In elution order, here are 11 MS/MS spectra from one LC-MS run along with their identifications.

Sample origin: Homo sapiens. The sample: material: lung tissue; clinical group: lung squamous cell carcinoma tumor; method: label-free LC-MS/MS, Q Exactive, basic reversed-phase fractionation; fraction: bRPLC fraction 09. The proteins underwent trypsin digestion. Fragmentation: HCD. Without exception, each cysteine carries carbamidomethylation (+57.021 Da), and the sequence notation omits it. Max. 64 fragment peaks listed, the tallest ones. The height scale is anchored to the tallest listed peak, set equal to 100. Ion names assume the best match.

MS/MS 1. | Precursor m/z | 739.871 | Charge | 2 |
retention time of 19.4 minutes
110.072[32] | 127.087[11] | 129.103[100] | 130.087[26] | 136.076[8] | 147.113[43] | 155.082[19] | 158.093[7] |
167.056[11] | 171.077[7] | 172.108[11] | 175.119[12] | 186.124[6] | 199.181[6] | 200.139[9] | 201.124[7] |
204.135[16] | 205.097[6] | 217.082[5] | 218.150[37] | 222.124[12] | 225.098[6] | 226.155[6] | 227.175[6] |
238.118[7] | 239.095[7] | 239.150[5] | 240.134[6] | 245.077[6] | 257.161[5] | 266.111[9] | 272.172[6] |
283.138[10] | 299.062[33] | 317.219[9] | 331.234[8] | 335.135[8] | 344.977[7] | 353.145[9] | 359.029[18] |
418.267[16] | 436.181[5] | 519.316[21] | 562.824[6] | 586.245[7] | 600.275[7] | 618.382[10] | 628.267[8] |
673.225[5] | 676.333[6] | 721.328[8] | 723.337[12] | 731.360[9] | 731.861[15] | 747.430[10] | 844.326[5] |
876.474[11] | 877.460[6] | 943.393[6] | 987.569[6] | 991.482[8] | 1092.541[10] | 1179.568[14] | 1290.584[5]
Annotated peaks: {"147.113": "y1", "218.150": "y2", "331.234": "y3", "418.267": "y4", "519.316": "y5", "618.382": "y6", "747.430": "y7", "876.474": "y8", "991.482": "y9", "1092.541": "y10", "1179.568": "y11", "172.108": "b1", "129.103": "y1-H2O", "130.087": "y1-NH3", "200.139": "y2-H2O", "201.124": "y2-NH3", "283.138": "b2-NH3", "586.245": "b5-NH3", "844.326": "b7-NH3", "943.393": "b8-NH3", "272.172": "a2", "731.360": "precursor-NH3^2", "731.861": "precursor-NH3^2 iso1"}
First choice: (+43.01)-KQSTDEEVTSLAK - 99%
Modifications: carbamylation on the N-terminus
Chemical formula: C60H103N17O26
Explained intensity: 52%
Protein: Transcription elongation factor A protein 1 (TCEA1, P23193)
Location: 55-67
Residues the ladder does not order: none

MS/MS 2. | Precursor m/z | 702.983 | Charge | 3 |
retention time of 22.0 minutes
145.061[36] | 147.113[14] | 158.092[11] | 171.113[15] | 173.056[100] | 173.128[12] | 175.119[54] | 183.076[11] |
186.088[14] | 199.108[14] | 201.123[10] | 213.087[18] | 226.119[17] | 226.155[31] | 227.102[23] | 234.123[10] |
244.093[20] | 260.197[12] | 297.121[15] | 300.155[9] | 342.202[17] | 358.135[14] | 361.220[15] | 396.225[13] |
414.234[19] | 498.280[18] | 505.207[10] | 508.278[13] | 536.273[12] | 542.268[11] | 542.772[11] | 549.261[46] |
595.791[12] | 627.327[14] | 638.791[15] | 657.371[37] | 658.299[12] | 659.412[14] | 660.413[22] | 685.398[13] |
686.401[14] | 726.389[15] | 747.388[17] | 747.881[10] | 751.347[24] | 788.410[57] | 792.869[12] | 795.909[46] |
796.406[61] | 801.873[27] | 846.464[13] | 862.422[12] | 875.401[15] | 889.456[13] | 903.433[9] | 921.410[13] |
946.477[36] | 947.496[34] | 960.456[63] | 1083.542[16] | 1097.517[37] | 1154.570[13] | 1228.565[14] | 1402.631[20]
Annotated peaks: {"175.119": "y1", "657.371": "y5", "788.410": "y6", "903.433": "y7", "960.456": "y8", "1097.517": "y9", "549.261": "y9^2", "1228.565": "y10", "658.299": "y11^2", "1402.631": "y12", "751.347": "y13^2", "801.873": "y14^2", "875.401": "y15^2", "173.056": "b1", "244.093": "b2", "358.135": "b3", "505.207": "b4", "158.092": "y1-NH3", "792.869": "y14-H2O^2", "145.061": "a1", "173.128": "TV-CO internal", "186.088": "AN internal", "201.123": "TV internal", "226.119": "PQ internal"}
First choice: (+43.01)-EANFTVSSMHGDMPQKER - 99%
Modifications: carbamylation on the N-terminus
Chemical formula: C86H135N27O31S2
Explained intensity: 49%
Protein: Eukaryotic initiation factor 4A-III (EIF4A3, P38919)
Location: 299-316
Residues the ladder does not order: P14-E17

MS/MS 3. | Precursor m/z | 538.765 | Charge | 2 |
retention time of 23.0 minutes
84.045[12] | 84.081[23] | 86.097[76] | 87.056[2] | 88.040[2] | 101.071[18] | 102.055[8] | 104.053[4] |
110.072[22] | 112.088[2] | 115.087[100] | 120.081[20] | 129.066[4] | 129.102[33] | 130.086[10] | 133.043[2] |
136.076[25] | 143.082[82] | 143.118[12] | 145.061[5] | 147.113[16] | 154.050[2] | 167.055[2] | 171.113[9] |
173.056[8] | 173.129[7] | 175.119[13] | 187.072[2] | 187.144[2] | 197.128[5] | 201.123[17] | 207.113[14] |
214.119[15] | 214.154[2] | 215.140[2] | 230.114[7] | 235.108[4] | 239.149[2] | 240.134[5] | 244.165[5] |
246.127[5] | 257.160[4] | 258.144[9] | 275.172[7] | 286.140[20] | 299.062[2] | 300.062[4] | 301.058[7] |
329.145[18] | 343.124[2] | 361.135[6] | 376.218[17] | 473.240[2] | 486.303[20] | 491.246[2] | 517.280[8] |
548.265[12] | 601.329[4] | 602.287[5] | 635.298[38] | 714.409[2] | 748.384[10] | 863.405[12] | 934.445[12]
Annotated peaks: {"147.113": "y1", "275.172": "y2", "376.218": "y3", "491.246": "y4", "548.265": "y5", "635.298": "y6", "748.384": "y7", "863.405": "y8", "934.445": "y9", "143.082": "b1", "214.119": "b2", "329.145": "b3", "129.102": "y1-H2O", "130.086": "y1-NH3", "257.160": "y2-H2O", "258.144": "y2-NH3", "473.240": "y4-H2O", "115.087": "a1", "145.061": "SG internal", "173.056": "GD internal", "173.129": "IS-CO internal", "187.072": "AD internal", "201.123": "IS internal", "230.114": "TQ internal", "361.135": "SGDT internal", "84.045": "Q-NH3 immonium", "84.081": "K-NH3 immonium", "86.097": "L/I immonium", "88.040": "D immonium", "101.071": "Q immonium"}
First choice: (+43.01)-VADISGDTQK - 99%
Modifications: carbamylation on the N-terminus
Chemical formula: C43H73N13O19
Explained intensity: 70%
Protein: Staphylococcal nuclease domain-containing protein 1 (SND1, Q7KZF4)
Location: 504-513
Residues the ladder does not order: none

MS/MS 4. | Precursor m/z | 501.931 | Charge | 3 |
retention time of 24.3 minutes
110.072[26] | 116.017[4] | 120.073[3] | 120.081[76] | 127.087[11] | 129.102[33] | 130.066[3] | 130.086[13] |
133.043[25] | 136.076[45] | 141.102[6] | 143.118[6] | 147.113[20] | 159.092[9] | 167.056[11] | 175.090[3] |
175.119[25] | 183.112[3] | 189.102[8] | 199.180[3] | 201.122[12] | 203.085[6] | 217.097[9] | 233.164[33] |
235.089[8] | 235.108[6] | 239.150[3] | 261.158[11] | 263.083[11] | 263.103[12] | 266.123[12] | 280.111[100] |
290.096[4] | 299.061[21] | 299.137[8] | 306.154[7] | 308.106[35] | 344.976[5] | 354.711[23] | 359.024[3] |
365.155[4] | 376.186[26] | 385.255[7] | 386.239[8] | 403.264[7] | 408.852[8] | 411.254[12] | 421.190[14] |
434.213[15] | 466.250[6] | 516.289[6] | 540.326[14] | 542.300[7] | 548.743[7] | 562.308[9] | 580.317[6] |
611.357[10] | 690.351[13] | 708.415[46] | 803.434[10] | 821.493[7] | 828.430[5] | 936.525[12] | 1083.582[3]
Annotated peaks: {"147.113": "y1", "403.264": "y3", "540.326": "y4", "611.357": "y5", "708.415": "y6", "354.711": "y6^2", "821.493": "y7", "411.254": "y7^2", "936.525": "y8", "542.300": "y9^2", "308.106": "b2", "421.190": "b3", "129.102": "y1-H2O", "130.086": "y1-NH3", "385.255": "y3-H2O", "386.239": "y3-NH3", "290.096": "b2-H2O", "133.043": "a1", "280.111": "a2", "233.164": "FI-CO internal", "235.108": "FD-CO internal", "261.158": "FI internal", "263.103": "FD internal", "266.123": "HQ internal", "306.154": "PAH internal", "376.186": "IFD internal", "434.213": "PAHQ internal", "562.308": "PAHQK internal", "110.072": "H immonium", "120.081": "F immonium"}
First choice: CFIFDLPAHQKK - 99%
Modifications: only the fixed ones
Chemical formula: C70H106N18O17S
Explained intensity: 68%
Protein: Guanylate-binding protein 5 (GBP5, Q96PP8)
Location: 233-244
Residues the ladder does not order: C1-F2, Q10-K11

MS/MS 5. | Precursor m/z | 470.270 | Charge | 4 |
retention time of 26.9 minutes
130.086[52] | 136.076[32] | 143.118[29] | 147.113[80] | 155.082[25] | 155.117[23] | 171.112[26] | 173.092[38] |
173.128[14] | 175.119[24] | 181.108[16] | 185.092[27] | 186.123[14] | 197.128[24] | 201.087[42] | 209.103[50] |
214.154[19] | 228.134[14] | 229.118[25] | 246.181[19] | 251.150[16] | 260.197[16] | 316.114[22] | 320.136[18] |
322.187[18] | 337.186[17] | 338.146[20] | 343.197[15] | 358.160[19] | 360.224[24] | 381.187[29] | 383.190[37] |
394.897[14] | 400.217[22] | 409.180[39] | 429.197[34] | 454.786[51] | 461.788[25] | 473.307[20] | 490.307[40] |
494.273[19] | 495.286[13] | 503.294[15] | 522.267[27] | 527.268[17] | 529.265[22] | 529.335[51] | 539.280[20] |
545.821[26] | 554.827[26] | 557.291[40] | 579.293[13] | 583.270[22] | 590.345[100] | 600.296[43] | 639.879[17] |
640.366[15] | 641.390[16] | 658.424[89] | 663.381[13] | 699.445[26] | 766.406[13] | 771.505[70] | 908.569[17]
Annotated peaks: {"147.113": "y1", "246.181": "y2", "360.224": "y3", "473.307": "y4", "658.424": "y6", "771.505": "y7", "908.569": "y8", "454.786": "y8^2", "490.307": "y9^2", "554.827": "y10^2", "590.345": "y11^2", "639.879": "y12^2", "400.217": "b3", "529.265": "b4", "600.296": "b5", "130.086": "y1-NH3", "343.197": "y3-NH3", "641.390": "y6-NH3", "545.821": "y10-H2O^2", "383.190": "b3-NH3", "583.270": "b5-NH3", "143.118": "AV-CO internal", "171.112": "AV internal", "173.092": "EA-CO internal", "181.108": "AH-CO internal", "186.123": "GK internal", "201.087": "EA internal", "209.103": "AH internal", "228.134": "LN internal", "229.118": "LD internal", "251.150": "HL internal", "316.114": "DEA internal", "320.136": "EAH-H2O internal", "322.187": "AHL internal", "338.146": "EAH internal", "358.160": "LDE internal", "409.180": "AEAH internal", "429.197": "LDEA internal"}
First choice: (+43.01)-KLDEAVAEAHLGKLNVK - 90%
Modifications: carbamylation on the N-terminus
Chemical formula: C82H140N24O26
Explained intensity: 69%
Protein: Adenosylhomocysteinase (AHCY, P23526)
Location: 389-405
Residues the ladder does not order: K1-D3, G12-K13

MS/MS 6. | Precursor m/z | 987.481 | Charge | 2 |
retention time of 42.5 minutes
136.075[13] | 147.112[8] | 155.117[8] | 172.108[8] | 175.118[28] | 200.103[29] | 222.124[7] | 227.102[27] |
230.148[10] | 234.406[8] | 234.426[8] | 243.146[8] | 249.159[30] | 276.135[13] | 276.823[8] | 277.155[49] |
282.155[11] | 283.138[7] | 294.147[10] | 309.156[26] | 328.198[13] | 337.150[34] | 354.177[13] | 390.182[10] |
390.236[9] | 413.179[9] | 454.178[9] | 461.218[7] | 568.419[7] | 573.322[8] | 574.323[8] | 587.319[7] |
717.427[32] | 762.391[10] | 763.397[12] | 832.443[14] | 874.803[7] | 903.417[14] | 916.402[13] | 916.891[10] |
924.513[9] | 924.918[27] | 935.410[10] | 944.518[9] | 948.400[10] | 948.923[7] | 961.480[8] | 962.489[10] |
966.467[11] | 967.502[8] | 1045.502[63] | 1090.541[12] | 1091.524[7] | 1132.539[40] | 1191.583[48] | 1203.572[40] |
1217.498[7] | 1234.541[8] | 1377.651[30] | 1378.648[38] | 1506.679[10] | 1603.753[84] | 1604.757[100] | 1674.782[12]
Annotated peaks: {"175.118": "y1", "717.427": "y6", "832.443": "y7", "961.480": "y8", "1090.541": "y9", "1191.583": "y10", "1377.651": "y11", "1506.679": "y12", "1603.753": "y13", "1674.782": "y14", "172.108": "b1", "587.319": "y5-NH3", "282.155": "b2-H2O", "283.138": "b2-NH3", "354.177": "b3-NH3", "413.179": "PEW internal", "1378.648": "y11 iso1", "1604.757": "y13 iso1"}
First choice: (+43.01)-KQAPEWTEEDLSQLTR - 99%
Modifications: carbamylation on the N-terminus
Chemical formula: C84H132N24O31
Explained intensity: 40%
Protein: DnaJ homolog subfamily C member 1 (DNAJC1, Q96KC8)
Location: 325-340
Residues the ladder does not order: L11-T15

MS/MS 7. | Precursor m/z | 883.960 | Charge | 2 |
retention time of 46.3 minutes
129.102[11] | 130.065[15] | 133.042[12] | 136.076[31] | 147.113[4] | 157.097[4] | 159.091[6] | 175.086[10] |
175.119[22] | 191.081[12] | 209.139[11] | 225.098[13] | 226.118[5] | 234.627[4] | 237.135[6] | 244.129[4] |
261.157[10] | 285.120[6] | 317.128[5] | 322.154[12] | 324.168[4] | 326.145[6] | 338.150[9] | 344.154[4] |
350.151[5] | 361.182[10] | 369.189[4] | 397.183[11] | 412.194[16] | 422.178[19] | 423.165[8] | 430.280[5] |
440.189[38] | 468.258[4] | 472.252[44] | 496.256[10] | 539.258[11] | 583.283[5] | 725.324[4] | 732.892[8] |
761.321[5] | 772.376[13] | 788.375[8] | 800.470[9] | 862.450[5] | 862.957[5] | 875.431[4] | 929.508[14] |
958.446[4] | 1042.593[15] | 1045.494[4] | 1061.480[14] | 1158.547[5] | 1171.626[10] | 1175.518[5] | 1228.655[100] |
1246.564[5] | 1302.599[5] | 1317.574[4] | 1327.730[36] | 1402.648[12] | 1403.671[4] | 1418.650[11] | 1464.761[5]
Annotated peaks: {"175.119": "y1", "430.280": "y4", "800.470": "y7", "929.508": "y8", "1042.593": "y9", "1171.626": "y10", "1228.655": "y11", "1327.730": "y12", "1464.761": "y13", "732.892": "y13^2", "440.189": "b4", "539.258": "b5", "725.324": "b7", "285.120": "b3-H2O", "422.178": "b4-H2O", "788.375": "b15-NH3^2", "412.194": "a4", "875.431": "precursor-NH3^2", "129.102": "VG-CO internal", "157.097": "VG internal", "209.139": "HV-CO internal", "225.098": "SH internal", "237.135": "HV internal", "324.168": "SHV internal", "326.145": "TSH internal"}
First choice: (+43.01)-ATSHVGEIEQELALAR - 99%
Modifications: carbamylation on the N-terminus
Chemical formula: C74H123N23O27
Explained intensity: 52%
Protein: CAP-Gly domain-containing linker protein 1 (CLIP1, P30622)
Location: 381-396
Residues the ladder does not order: A1-S3, Q10-L12, A13-A15

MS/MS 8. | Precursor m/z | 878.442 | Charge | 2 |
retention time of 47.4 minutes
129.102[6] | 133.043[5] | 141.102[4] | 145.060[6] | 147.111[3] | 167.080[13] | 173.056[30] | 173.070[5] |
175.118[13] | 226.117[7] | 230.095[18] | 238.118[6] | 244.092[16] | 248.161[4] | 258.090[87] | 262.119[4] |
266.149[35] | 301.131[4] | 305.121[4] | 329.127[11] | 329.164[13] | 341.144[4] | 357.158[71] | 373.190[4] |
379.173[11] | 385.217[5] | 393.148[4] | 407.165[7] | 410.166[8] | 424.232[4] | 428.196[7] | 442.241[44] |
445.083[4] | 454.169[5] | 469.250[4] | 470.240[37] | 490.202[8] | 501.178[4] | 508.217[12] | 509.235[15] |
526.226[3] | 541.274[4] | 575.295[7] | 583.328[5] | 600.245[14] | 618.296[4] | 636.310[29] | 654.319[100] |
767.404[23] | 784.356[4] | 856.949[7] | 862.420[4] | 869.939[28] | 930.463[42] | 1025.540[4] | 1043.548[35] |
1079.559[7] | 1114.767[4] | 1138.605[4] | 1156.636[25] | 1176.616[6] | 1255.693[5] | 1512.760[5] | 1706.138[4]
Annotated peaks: {"147.111": "y1", "248.161": "y2", "385.217": "y3", "442.241": "y4", "654.319": "y6", "767.404": "y7", "930.463": "y8", "1043.548": "y9", "1156.636": "y10", "1255.693": "y11", "1512.760": "y13", "173.056": "b1", "244.092": "b2", "341.144": "b3", "501.178": "b4", "600.245": "b5", "129.102": "y1-H2O", "424.232": "y4-H2O", "636.310": "y6-H2O", "1025.540": "y9-H2O", "1138.605": "y10-H2O", "145.060": "a1", "869.939": "precursor-NH3^2", "230.095": "PC-CO internal", "258.090": "PC internal", "329.127": "APC internal", "357.158": "PCV internal", "373.190": "CVL internal", "407.165": "PDGH internal", "428.196": "APCV internal", "470.240": "PCVL internal", "508.217": "PDGHT internal", "583.328": "PCVLI internal", "133.043": "C(cam) immonium"}
First choice: (+43.01)-EAPCVLIYIPDGHTK - 99%
Modifications: carbamylation on the N-terminus
Chemical formula: C78H122N20O24S
Explained intensity: 76%
Protein: Bifunctional glutamate/proline--tRNA ligase (EPRS1, P07814)
Location: 694-708
Residues the ladder does not order: P10-D11

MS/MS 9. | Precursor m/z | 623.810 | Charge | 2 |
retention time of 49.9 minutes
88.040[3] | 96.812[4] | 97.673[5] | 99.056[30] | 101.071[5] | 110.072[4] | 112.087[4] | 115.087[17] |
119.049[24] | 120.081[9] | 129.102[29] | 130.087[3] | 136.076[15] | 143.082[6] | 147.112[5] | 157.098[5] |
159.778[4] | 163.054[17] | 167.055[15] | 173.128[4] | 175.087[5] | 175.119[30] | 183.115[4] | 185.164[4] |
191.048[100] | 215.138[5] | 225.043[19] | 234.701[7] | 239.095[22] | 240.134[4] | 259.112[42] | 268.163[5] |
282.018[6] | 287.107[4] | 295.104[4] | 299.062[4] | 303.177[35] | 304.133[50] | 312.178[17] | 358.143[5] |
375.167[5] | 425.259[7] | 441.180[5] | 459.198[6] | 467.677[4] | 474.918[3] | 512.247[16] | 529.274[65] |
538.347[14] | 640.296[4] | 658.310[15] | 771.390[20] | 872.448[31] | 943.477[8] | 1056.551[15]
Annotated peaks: {"175.119": "y1", "303.177": "y2", "529.274": "y4", "658.310": "y5", "771.390": "y6", "872.448": "y7", "943.477": "y8", "1056.551": "y9", "191.048": "b1", "304.133": "b2", "375.167": "b3", "512.247": "y4-NH3", "640.296": "y5-H2O", "240.134": "b2-CH4SO", "163.054": "a1", "215.138": "TL internal", "101.071": "Q immonium", "112.087": "R-NH3 immonium"}
First choice: (+43.01)-M(+15.99)LATLEPEQR - 99%
Modifications: carbamylation on the N-terminus and oxidation on M1
Chemical formula: C51H87N15O19S
Explained intensity: 54%
Protein: Delta-1-pyrroline-5-carboxylate synthase (ALDH18A1, P54886)
Location: 376-385
Residues the ladder does not order: P7-E8

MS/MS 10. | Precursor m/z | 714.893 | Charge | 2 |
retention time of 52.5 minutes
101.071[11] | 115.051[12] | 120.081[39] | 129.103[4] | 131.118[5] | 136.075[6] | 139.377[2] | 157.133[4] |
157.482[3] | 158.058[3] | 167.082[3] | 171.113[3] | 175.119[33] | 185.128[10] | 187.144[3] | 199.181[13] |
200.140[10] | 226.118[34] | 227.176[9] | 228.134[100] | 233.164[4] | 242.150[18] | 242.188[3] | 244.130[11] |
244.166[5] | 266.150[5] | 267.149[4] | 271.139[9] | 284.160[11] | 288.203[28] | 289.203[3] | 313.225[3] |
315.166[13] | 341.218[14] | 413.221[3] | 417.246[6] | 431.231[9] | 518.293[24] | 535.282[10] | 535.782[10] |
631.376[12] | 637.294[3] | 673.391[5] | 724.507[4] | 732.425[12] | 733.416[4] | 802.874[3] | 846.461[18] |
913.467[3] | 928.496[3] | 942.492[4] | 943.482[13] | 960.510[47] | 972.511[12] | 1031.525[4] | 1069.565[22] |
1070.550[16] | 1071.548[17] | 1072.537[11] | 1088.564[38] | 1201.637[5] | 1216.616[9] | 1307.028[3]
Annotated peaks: {"175.119": "y1", "288.203": "y2", "417.246": "y3", "518.293": "y4", "631.376": "y5", "732.425": "y6", "846.461": "y7", "960.510": "y8", "1088.564": "y9", "115.051": "b1", "228.134": "b2", "341.218": "b3", "942.492": "y8-H2O", "943.482": "y8-NH3", "1070.550": "y9-H2O", "1071.548": "y9-NH3", "535.782": "y9-H2O^2", "200.140": "a2", "313.225": "a3", "199.181": "LL-CO internal", "227.176": "LL internal", "242.150": "LQ internal", "101.071": "Q immonium"}
First choice: (+43.01)-ALLQNNTLTELR - 99%
Modifications: carbamylation on the N-terminus
Chemical formula: C60H105N19O21
Explained intensity: 61%
Protein: Leiomodin-1 (LMOD1, P29536)
Location: 410-421
Residues the ladder does not order: none

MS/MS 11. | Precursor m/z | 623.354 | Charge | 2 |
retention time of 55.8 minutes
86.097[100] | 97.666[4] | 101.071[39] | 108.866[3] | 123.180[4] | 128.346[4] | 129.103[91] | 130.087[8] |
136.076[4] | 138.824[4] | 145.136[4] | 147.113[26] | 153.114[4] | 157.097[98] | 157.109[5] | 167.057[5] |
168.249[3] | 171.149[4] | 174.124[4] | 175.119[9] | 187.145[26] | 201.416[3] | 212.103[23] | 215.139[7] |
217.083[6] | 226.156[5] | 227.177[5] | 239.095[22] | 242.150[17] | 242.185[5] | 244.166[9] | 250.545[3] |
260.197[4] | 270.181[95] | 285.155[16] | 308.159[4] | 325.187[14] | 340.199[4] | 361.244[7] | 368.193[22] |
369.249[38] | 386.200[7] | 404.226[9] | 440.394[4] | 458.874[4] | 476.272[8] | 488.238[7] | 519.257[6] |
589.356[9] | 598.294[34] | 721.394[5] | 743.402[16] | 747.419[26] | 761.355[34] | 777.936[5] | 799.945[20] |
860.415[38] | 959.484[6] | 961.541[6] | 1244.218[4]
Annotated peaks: {"147.113": "y1", "260.197": "y2", "361.244": "y3", "476.272": "y4", "589.356": "y5", "747.419": "y7", "157.097": "b1", "285.155": "b2", "386.200": "b3", "130.087": "y1-NH3", "242.185": "y2-H2O", "368.193": "b3-H2O", "129.103": "a1", "187.145": "TL-CO internal", "215.139": "TL internal", "217.083": "DT internal", "86.097": "L/I immonium", "101.071": "Q immonium"}
First choice: (+43.01)-IQTLSAIDTIK - 99%
Modifications: carbamylation on the N-terminus
Chemical formula: C54H96N14O19
Explained intensity: 50%
Protein: Galectin-related protein (LGALSL, Q3ZCW2)
Location: 151-161
Residues the ladder does not order: S5-A6